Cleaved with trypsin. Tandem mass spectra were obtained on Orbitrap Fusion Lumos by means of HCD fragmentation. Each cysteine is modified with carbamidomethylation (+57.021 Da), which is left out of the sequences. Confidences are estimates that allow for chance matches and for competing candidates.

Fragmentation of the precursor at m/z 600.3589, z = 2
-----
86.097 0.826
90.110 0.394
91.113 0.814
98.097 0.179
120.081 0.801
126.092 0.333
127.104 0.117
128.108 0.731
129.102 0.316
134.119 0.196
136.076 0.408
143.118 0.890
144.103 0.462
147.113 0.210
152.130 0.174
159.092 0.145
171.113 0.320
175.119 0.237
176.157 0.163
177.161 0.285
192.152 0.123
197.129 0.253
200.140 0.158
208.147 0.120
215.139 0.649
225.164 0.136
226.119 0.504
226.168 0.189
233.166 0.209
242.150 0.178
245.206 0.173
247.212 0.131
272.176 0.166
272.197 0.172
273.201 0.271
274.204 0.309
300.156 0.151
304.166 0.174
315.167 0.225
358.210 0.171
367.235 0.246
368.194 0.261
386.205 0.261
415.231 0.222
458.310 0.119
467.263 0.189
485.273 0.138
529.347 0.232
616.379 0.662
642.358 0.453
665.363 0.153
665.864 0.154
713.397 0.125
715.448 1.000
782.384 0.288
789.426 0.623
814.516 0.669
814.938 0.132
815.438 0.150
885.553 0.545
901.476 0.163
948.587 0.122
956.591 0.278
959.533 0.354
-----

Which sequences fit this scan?
- GSVAAVVSAALVR: 99%

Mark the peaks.
y7 = 715.45, imm. L/I = 86.10, y8 = 814.52, y6 = 616.38, y9 = 885.55, b3-H2O = 226.12, y10 = 956.59, b5 = 386.21, b5-H2O = 368.19, y1 = 175.12, y5 = 529.35, b4 = 315.17, b6-H2O = 467.26, int VAA = 242.15, a5 = 358.21, b6 = 485.27, y4 = 458.31

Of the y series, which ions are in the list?
y1, y4, y5, y6, y7, y8, y9 and y10.

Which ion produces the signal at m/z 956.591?
The ion at m/z 956.591 is y10, corresponding to the last 10 residues (AAVVSAALVR), charge 1+.

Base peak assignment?
It is y7 at m/z 715.448: the last 7 residues (VSAALVR), charge 1+.